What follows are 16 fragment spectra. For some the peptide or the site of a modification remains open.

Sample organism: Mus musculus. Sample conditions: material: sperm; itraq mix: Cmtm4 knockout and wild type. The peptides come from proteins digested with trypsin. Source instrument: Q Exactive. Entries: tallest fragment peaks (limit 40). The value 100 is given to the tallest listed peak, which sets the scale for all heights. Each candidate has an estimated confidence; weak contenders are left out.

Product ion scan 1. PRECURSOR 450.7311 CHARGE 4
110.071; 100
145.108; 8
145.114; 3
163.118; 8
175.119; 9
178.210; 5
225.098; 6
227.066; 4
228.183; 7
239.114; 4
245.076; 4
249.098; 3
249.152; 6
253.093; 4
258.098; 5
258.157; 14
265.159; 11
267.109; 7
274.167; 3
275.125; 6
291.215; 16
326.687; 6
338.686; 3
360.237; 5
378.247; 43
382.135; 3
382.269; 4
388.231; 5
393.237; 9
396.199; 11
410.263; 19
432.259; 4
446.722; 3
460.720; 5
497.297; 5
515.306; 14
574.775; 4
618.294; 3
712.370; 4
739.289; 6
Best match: [+144.1021]-KHHEDEIDHHSK[+144.1021]
Match probability: 85%
Runners-up: K[+144.1021]HHEDEIDHHSK[+144.1021] [10%]
The site of the modification is ambiguous.
Molecular formula: C71[13C]6H118N24[15N]2O24
Stretches of unproven order: K1-H2, I7-D8
Peak annotations under the best match: 110.071 [imm(H)]; 145.108 [whole tag]; 225.098 [internal-HS]; 227.066 [internal-ED-H2O]; 239.114 [internal-HE-CO]; 245.076 [internal-ED]; 249.098 [internal-HE-H2O]; 249.152 [y3-H2O++]; 253.093 [internal-DH]; 258.157 [y3++]; 265.159 [b3-H2O++]; 267.109 [internal-HE]; 274.167 [b3++]; 275.125 [internal-HH]; 291.215 [y1]; 326.687 [y4++]; 338.686 [b4++]; 360.237 [y2-H2O]; 378.247 [y2]; 382.135 [internal-HED]; 382.269 [a2]; 393.237 [b2-NH3]; 396.199 [b5++]; 410.263 [b2]; 460.720 [b6++]; 497.297 [y3-H2O]; 515.306 [y3]; 574.775 [b8++]; 618.294 [y9-H2O++]

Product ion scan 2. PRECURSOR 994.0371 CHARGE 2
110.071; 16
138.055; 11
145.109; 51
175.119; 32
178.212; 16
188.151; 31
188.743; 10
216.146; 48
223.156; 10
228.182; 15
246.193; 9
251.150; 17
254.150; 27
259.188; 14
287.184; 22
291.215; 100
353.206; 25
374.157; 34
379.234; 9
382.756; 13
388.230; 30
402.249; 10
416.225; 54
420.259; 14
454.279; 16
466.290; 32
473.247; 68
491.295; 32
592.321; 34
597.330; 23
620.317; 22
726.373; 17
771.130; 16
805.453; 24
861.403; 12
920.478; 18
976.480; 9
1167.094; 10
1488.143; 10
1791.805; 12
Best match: [+144.1021]-AHLMEIQVN[+0.9840]GGTVAEK[+144.1021] at M+1
Match probability: 90%
Molecular formula: C80[13C]6H144N22[15N]2O27S
Stretches of unproven order: I6-V8, G10-V13
Peak annotations: 110.071 [imm(H)]; 145.109 [whole tag]; 188.151 [a1]; 216.146 [b1]; 223.156 [internal-HL-CO]; 251.150 [internal-HL]; 291.215 [y1]; 353.206 [b2]; 402.249 [y2-H2O]; 420.259 [y2]; 466.290 [b3]; 491.295 [y3]; 597.330 [b4]; 726.373 [b5]; 805.453 [y7]; 920.478 [y8]

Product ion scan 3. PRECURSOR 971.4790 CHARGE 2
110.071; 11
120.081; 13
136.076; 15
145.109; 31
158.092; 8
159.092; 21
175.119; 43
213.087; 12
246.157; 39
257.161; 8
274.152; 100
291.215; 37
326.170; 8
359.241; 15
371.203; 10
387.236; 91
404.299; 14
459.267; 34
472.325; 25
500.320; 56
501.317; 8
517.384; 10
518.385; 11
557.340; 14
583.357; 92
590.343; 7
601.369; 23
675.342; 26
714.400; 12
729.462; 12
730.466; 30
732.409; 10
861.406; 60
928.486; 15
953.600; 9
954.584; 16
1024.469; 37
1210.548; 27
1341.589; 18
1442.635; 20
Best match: [+144.1021]-ELLTMW[+15.9949]FGESEANVR
Match probability: 99%
Molecular formula: C83[13C]3H132N21[15N]O27S
Specificity: one end was not made by the enzyme
Stretches of unproven order: W6-F7, G8-E9, S10-E11, A12-V14
Peak annotations: 120.081 [imm(F)]; 145.109 [whole tag]; 158.092 [y1-NH3]; 159.092 [imm(W)]; 175.119 [y1]; 246.157 [a1]; 257.161 [y2-NH3]; 274.152 [b1]; 359.241 [a2]; 371.203 [y3-NH3]; 387.236 [b2]; 459.267 [y4]; 472.325 [a3]; 500.320 [b3]; 583.357 [b4-H2O]; 601.369 [b4]; 675.342 [y6]; 714.400 [b5-H2O]; 732.409 [b5]; 861.406 [y8]; 1210.548 [y10]; 1341.589 [y11]; 1442.635 [y12]

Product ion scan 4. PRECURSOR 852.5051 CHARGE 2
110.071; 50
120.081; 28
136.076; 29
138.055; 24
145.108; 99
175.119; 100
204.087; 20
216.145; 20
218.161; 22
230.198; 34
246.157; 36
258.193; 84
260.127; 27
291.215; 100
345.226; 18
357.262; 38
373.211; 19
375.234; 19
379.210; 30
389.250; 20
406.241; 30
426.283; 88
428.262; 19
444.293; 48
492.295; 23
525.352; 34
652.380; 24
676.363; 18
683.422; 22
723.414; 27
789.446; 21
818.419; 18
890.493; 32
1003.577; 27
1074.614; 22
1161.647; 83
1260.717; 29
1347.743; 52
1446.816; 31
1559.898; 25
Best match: [+144.1021]-LVSVSALTLATETVR
Match probability: 99%
Molecular formula: C72[13C]3H134N19[15N]O24
Specificity: one end was not made by the enzyme
Stretches of unproven order: A10-E12, T13-V14
Peak annotations: 145.108 [whole tag]; 175.119 [y1]; 230.198 [a1]; 258.193 [b1]; 357.262 [b2]; 373.211 [internal-VSVS]; 375.234 [y3]; 426.283 [b3-H2O]; 444.293 [b3]; 525.352 [b4-H2O]; 676.363 [y6]; 683.422 [b6-H2O]; 789.446 [y7]; 890.493 [y8]; 1003.577 [y9]; 1074.614 [y10]; 1161.647 [y11]; 1260.717 [y12]; 1347.743 [y13]; 1446.816 [y14]

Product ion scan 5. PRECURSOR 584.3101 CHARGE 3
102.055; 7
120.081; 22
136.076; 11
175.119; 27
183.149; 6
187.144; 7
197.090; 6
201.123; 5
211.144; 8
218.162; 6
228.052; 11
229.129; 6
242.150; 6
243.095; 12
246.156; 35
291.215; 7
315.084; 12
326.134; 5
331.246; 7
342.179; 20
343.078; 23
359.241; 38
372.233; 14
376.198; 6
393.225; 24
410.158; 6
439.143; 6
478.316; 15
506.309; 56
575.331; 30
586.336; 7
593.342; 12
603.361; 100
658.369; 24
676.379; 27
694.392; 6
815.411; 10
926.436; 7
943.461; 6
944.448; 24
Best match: [+144.1021]-TIFSTLEN[-17.0265]DPLFAR
Match probability: 70%
Peak annotations: 102.055 [imm(E)]; 120.081 [imm(F)]; 175.119 [y1]; 183.149 [internal-PL-CO]; 211.144 [internal-PL]; 218.162 [a1]; 229.129 [y2-NH3]; 246.156 [b1]; 331.246 [a2]; 359.241 [b2]; 376.198 [y3-NH3]; 393.225 [y3]; 439.143 [internal-EN[-17.0265]DP]; 478.316 [a3]; 506.309 [b3]; 575.331 [b4-H2O]; 586.336 [y5-NH3]; 593.342 [b4]; 603.361 [y5]; 676.379 [b5-H2O]; 694.392 [b5]; 815.411 [y7]; 926.436 [y8-H2O]; 944.448 [y8]

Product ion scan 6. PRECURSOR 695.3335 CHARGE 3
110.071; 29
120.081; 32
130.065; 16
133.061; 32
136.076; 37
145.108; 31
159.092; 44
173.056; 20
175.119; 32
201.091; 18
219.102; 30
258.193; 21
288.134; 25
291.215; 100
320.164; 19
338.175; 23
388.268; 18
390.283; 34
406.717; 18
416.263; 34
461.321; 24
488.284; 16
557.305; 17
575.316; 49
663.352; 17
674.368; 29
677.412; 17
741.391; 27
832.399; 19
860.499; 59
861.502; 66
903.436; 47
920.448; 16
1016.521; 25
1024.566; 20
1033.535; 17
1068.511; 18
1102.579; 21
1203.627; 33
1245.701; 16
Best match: [+144.1021]-LTESPC[+57.0215]ALVASQYGWSGN
Match probability: 90%
Molecular formula: C88[13C]3H138N23[15N]O30S
Specificity: one end was not made by the enzyme
Stretches of unproven order: T2-E3, P5-C6, V9-G17
Peak annotations: 133.061 [y1]; 136.076 [imm(Y)]; 145.108 [whole tag]; 159.092 [imm(W)]; 173.056 [y2-NH3]; 258.193 [b1]; 488.284 [b3]; 557.305 [b4-H2O]; 575.316 [b4]; 832.399 [b6]; 903.436 [b7]; 1016.521 [b8]

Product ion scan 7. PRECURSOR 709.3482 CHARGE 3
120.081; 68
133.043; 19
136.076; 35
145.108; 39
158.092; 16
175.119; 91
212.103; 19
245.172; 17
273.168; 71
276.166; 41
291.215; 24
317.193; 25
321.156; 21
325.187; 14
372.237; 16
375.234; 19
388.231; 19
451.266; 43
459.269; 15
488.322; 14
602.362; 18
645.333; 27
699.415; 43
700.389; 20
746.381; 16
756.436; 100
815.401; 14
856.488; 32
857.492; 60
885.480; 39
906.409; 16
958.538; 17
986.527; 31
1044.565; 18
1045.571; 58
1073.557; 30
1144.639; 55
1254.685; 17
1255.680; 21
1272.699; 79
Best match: AADK[+144.1021]DTC[+57.0215]FSTEGPNLVTR
Match probability: 99%
Molecular formula: C86[13C]3H144N25[15N]O32S
Stretches of unproven order: A1-D5
Peak annotations: 120.081 [imm(F)]; 133.043 [imm(C(cam))]; 145.108 [whole tag]; 158.092 [y1-NH3]; 175.119 [y1]; 212.103 [internal-PN]; 276.166 [y2]; 325.187 [internal-PNL]; 375.234 [y3]; 388.231 [internal-DK[+144.1021]]; 459.269 [internal-ADK[+144.1021]]; 488.322 [y4]; 602.362 [y5]; 645.333 [b5]; 699.415 [y6]; 746.381 [b6]; 756.436 [y7]; 885.480 [y8]; 906.409 [b7]; 986.527 [y9]; 1073.557 [y10]

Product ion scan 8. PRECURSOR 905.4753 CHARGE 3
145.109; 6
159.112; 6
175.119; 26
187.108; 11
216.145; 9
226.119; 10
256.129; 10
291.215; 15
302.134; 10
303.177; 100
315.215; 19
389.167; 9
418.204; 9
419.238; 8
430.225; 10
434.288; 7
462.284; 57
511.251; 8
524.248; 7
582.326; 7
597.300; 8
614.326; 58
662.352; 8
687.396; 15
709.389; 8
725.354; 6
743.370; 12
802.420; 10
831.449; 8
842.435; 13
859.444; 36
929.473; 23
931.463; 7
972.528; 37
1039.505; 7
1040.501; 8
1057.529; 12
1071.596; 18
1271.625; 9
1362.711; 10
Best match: [+144.1021]-AVFPQN[+0.9840]GLVVSSVDVQSVEPVDQR
Match probability: 99%
Molecular formula: C116[13C]3H192N31[15N]O40
Stretches of unproven order: P4-Q5, V10-V13, D14-V15, P20-V21
Peak annotations: 145.109 [whole tag]; 159.112 [internal-VS-CO]; 175.119 [y1]; 187.108 [internal-VS]; 216.145 [b1]; 226.119 [internal-PQ]; 302.134 [internal-SVD]; 303.177 [y2]; 315.215 [b2]; 389.167 [internal-SSVD]; 418.204 [y3]; 434.288 [a3]; 462.284 [b3]; 511.251 [internal-PQN[+0.9840]GL]; 597.300 [y5-NH3]; 614.326 [y5]; 687.396 [b5]; 725.354 [y6-H2O]; 743.370 [y6]; 802.420 [b6]; 831.449 [a7]; 842.435 [y7]; 859.444 [b7]; 929.473 [y8]; 972.528 [b8]; 1040.501 [y9-NH3]; 1057.529 [y9]; 1071.596 [b9]; 1271.625 [y11]

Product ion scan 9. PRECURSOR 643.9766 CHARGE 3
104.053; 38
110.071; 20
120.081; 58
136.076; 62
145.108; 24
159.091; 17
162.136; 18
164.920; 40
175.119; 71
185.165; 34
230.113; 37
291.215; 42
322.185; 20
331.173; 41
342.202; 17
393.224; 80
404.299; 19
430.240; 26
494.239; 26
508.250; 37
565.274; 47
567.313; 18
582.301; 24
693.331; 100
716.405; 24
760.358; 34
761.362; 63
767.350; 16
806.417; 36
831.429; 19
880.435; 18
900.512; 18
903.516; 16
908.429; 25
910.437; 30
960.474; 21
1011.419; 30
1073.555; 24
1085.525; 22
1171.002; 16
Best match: [+144.1021]-ADYAQLLEDMQN[+0.9840]AFR
Match probability: 99%
Molecular formula: C81[13C]3H128N21[15N]O28S
Stretches of unproven order: A1-D2, E8-D9, M10-Q11
Peak annotations: 104.053 [imm(M)]; 120.081 [imm(F)]; 136.076 [imm(Y)]; 145.108 [whole tag]; 175.119 [y1]; 322.185 [y2]; 331.173 [b2]; 393.224 [y3]; 494.239 [b3]; 508.250 [y4]; 565.274 [b4]; 693.331 [b5]; 767.350 [y6]; 806.417 [b6]; 1011.419 [y8]

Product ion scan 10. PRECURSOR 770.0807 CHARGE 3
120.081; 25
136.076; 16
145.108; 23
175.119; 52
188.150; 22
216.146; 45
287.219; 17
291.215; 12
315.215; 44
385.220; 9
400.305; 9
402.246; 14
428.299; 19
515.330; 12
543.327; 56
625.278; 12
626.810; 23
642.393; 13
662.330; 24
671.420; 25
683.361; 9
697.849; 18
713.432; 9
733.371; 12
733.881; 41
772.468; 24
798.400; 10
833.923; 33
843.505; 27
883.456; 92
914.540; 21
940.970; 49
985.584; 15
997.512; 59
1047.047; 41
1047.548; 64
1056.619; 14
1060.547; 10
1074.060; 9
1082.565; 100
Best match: unidentified

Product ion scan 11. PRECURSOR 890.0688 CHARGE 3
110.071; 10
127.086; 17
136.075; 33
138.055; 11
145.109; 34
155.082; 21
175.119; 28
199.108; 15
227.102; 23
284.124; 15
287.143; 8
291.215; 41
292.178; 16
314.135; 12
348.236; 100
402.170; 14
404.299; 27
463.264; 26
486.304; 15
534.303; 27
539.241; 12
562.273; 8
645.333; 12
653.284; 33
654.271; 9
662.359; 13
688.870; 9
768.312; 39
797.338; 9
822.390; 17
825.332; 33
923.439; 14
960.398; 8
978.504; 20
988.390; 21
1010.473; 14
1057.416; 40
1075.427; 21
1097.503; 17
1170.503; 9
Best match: [+144.1021]-FSC[+57.0215]NN[+0.9840]GYSLVGPESSTC[+57.0215]QADGK[+144.1021] at M+1
Match probability: 85%
Runners-up: [+144.1021]-FSC[+57.0215]N[+0.9840]NGYSLVGPESSTC[+57.0215]QADGK[+144.1021] at M+1 [5%]
Molecular formula: C105[13C]6H171N29[15N]2O41S2
Stretches of unproven order: S2-C3, L9-E13
Peak annotations under the best match: 127.086 [internal-GP-CO]; 136.075 [imm(Y)]; 145.109 [whole tag]; 155.082 [internal-GP]; 199.108 [internal-PE-CO]; 227.102 [internal-PE]; 284.124 [internal-GPE]; 291.215 [y1]; 292.178 [b1]; 314.135 [internal-PES]; 348.236 [y2]; 463.264 [y3]; 534.303 [y4]; 539.241 [b3]; 645.333 [y5-NH3]; 653.284 [b4]; 662.359 [y5]; 768.312 [b5]; 797.338 [a6]; 822.390 [y6]; 825.332 [b6]; 923.439 [y7]; 960.398 [a7]; 988.390 [b7]; 1010.473 [y8]; 1057.416 [b8-H2O]; 1075.427 [b8]; 1097.503 [y9]; 1170.503 [b9-H2O]

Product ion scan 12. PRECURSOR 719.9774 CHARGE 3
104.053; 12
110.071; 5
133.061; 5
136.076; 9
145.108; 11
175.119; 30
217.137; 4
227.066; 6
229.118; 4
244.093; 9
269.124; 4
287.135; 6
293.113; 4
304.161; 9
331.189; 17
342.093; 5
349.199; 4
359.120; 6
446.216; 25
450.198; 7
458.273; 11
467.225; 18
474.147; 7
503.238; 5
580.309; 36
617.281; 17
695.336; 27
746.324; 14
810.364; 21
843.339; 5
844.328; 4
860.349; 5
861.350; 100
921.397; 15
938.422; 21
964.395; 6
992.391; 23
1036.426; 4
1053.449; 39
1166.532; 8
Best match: [+144.1021]-WN[+0.9840]GNEDMIDQDDLYER
Match probability: 99%
Molecular formula: C88[13C]3H132N23[15N]O35S
Stretches of unproven order: none
Peak annotations: 104.053 [imm(M)]; 136.076 [imm(Y)]; 145.108 [whole tag]; 175.119 [y1]; 229.118 [internal-ID]; 244.093 [internal-NE]; 287.135 [y2-NH3]; 293.113 [internal-YE]; 304.161 [y2]; 331.189 [b1]; 359.120 [internal-NED]; 446.216 [b2]; 450.198 [y3-NH3]; 467.225 [y3]; 474.147 [internal-DQDD]; 503.238 [b3]; 580.309 [y4]; 617.281 [b4]; 695.336 [y5]; 746.324 [b5]; 810.364 [y6]; 843.339 [b6-H2O]; 844.328 [b6-NH3]; 861.350 [b6]; 921.397 [y7-NH3]; 938.422 [y7]; 964.395 [a7]; 992.391 [b7]; 1036.426 [y8-NH3]; 1053.449 [y8]; 1166.532 [y9]

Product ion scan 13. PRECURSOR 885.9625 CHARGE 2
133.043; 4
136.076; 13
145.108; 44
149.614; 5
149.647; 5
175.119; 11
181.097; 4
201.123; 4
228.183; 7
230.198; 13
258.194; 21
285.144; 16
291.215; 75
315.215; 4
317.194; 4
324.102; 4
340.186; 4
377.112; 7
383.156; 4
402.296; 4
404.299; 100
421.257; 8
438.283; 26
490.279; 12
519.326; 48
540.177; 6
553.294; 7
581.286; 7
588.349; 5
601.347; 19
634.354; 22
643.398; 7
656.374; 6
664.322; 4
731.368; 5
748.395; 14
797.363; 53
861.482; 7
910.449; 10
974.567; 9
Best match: [+144.1021]-IYC[+57.0215]TDLLNN[+0.9840]DLK[+144.1021]
Match probability: 99%
Molecular formula: C72[13C]6H127N17[15N]2O25S
Stretches of unproven order: T4-D5
Peak annotations: 133.043 [imm(C(cam))]; 136.076 [imm(Y)]; 145.108 [whole tag]; 230.198 [a1]; 258.194 [b1]; 291.215 [y1]; 324.102 [internal-YC[+57.0215]]; 377.112 [internal-C[+57.0215]TD]; 404.299 [y2]; 421.257 [b2]; 519.326 [y3]; 540.177 [internal-YC[+57.0215]TD]; 553.294 [a3]; 581.286 [b3]; 634.354 [y4]; 664.322 [b4-H2O]; 731.368 [y5-NH3]; 748.395 [y5]; 797.363 [b5]; 861.482 [y6]; 910.449 [b6]; 974.567 [y7]

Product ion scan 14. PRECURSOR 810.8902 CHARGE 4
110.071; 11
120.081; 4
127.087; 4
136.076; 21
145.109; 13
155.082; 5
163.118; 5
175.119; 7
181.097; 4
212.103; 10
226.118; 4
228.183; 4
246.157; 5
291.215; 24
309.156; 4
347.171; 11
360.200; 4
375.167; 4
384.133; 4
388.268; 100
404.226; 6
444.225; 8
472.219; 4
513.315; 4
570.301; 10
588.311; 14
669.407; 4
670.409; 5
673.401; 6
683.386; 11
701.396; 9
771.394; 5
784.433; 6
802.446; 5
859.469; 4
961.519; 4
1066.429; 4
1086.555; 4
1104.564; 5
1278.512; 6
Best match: [+144.1021]-TTGPSLTGTSGPPGGYPN[+0.9840]GEGYYLHMDPK[+144.1021]
Match probability: 85%
Molecular formula: C138[13C]6H214N34[15N]2O47S
Stretches of unproven order: T2-G3, P4-S5, T9-G11, P12-L24, H25-D27
Peak annotations: 110.071 [imm(H)]; 127.087 [internal-GP-CO]; 136.076 [imm(Y)]; 145.109 [whole tag]; 155.082 [internal-GP]; 212.103 [internal-PGG]; 246.157 [b1]; 291.215 [y1]; 309.156 [y4-NH3++]; 375.167 [internal-PGGY]; 384.133 [internal-HMD]; 388.268 [y2]; 404.226 [b3]; 472.219 [internal-PPGGY]; 570.301 [b5-H2O]; 588.311 [b5]; 673.401 [a6]; 683.386 [b6-H2O]; 701.396 [b6]; 771.394 [y5]; 784.433 [b7-H2O]; 802.446 [b7]; 859.469 [b8]; 1086.555 [b11-H2O]; 1104.564 [b11]

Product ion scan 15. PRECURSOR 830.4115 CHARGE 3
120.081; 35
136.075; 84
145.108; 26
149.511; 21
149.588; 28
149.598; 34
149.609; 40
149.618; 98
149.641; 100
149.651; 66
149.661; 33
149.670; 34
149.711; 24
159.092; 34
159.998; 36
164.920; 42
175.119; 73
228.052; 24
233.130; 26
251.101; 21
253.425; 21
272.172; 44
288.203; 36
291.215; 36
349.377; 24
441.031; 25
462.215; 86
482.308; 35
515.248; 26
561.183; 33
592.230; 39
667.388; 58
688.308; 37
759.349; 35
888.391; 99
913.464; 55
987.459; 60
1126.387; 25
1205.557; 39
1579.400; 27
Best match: [+144.1021]-AMDPEAEVLLAYEMN[+0.9840]GQPLPR
Match probability: 90%
Molecular formula: C106[13C]3H173N26[15N]O35S2
Stretches of unproven order: A1-D3, P4-E5, L9-A11, Y12-E13, M14-N15, G16-Q17, P18-L19
Peak annotations: 136.075 [imm(Y)]; 145.108 [whole tag]; 175.119 [y1]; 272.172 [y2]; 462.215 [b3]; 482.308 [y4]; 667.388 [y6]; 688.308 [b5]; 759.349 [b6]; 888.391 [b7]; 913.464 [y8]; 987.459 [b8]; 1205.557 [y10]

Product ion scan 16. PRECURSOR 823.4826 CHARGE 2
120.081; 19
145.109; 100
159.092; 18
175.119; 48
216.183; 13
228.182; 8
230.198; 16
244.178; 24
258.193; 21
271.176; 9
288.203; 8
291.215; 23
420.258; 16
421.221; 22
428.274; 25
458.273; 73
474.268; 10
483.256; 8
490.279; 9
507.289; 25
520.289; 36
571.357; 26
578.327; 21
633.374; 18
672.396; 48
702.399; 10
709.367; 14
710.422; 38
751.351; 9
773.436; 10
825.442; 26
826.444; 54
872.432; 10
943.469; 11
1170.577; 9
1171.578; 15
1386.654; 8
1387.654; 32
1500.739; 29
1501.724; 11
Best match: [+144.1021]-FEVILIDPFHK[+144.1021]
Match probability: 99%
Molecular formula: C75[13C]6H124N16[15N]2O18
Specificity: one end was not made by the enzyme
Stretches of unproven order: F1-E2, L5-D7, P8-F9
Peak annotations: 120.081 [imm(F)]; 145.109 [whole tag]; 291.215 [y1]; 421.221 [b2]; 428.274 [y2]; 520.289 [b3]; 633.374 [b4]; 672.396 [y4]